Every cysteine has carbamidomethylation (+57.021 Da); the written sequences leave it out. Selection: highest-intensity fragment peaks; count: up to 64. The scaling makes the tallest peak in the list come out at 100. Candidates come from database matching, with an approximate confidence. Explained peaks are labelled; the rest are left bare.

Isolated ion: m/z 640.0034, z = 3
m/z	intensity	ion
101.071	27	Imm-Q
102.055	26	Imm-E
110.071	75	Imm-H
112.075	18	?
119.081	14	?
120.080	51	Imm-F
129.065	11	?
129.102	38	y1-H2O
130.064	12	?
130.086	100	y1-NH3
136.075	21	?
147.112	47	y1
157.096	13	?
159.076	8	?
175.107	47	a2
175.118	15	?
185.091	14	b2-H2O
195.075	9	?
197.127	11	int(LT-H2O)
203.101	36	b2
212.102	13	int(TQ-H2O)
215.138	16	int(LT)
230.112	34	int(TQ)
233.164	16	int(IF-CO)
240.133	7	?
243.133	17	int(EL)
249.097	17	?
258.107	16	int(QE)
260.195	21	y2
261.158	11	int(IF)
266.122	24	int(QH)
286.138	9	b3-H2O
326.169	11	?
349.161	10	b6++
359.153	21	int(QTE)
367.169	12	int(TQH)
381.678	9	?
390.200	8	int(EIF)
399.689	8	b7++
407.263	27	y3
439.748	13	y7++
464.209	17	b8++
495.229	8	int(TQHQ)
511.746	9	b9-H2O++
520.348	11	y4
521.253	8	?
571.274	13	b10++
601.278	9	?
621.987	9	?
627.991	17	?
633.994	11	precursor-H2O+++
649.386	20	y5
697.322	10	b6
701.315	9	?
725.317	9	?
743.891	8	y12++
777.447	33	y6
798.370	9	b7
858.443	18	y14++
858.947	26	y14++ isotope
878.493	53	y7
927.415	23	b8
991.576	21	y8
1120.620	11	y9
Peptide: TTTQHQTELTQEIFLK 99%
Chemical formula: C84H136N22O29 | Precursor mass error: +2.1 ppm | Protein match: Methionine--tRNA ligase, cytoplasmic (bma-mars-1, A0A0H5S932) | Species: Brugia malayi | Observed mass: 1916.988 Da

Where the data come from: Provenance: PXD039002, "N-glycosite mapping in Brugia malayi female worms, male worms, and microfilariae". Sample source (organism): Brugia malayi. Enzyme used for proteolysis: trypsin. Instrument of acquisition: Q Exactive.